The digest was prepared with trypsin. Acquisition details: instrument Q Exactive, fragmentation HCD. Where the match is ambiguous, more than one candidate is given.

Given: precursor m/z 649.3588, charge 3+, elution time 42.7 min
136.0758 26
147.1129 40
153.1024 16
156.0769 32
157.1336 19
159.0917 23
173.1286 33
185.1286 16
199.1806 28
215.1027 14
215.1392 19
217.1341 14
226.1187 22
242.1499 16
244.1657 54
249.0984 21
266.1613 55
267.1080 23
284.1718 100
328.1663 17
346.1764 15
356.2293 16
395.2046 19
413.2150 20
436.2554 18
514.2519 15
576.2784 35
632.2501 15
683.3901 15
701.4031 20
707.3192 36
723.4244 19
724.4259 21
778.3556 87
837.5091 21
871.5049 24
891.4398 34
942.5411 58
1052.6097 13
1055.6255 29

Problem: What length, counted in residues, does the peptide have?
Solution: Number of residues: 17.

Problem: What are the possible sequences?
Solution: KLNPFTLGALIAMYEHK
Confidence in the match: 0.99

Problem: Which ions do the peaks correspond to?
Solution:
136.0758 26 immonium Y
147.1129 40 y1
153.1024 16 none
156.0769 32 none
157.1336 19 int(AL-CO)
159.0917 23 none
173.1286 33 none
185.1286 16 int(AL)
199.1806 28 none
215.1027 14 none
215.1392 19 int(TL)
217.1341 14 none
226.1187 22 none
242.1499 16 int(LGA)
244.1657 54 none
249.0984 21 int(EH-H2O)
266.1613 55 y2-H2O
267.1080 23 int(EH)
284.1718 100 y2
328.1663 17 int(PFT-H2O)
346.1764 15 int(PFT)
356.2293 16 b3
395.2046 19 y3-H2O
413.2150 20 y3
436.2554 18 b8++
514.2519 15 none
576.2784 35 y4
632.2501 15 none
683.3901 15 b6-H2O
701.4031 20 b6
707.3192 36 y5
723.4244 19 none
724.4259 21 none
778.3556 87 y6
837.5091 21 none
871.5049 24 b8
891.4398 34 y7
942.5411 58 b9
1052.6097 13 none
1055.6255 29 b10

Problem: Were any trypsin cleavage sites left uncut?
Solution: After K1; 1 in total.

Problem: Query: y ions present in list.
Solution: y1, y2, y3, y4, y5, y6 and y7.